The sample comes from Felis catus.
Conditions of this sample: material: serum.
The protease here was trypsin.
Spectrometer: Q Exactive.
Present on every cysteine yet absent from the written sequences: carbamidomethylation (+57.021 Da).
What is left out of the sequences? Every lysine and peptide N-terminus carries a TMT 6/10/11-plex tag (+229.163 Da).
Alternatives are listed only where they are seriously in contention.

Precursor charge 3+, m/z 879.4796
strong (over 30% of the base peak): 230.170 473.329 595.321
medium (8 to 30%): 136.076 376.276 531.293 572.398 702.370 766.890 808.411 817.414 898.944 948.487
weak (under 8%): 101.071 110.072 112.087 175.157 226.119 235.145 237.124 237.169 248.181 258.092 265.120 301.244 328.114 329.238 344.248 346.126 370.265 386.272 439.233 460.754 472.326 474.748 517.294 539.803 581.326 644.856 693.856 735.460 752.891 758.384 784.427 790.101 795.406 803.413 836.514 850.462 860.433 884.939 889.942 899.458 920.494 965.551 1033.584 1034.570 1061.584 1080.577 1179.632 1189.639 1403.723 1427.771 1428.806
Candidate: not identified
Neutral mass: 2635.417 Da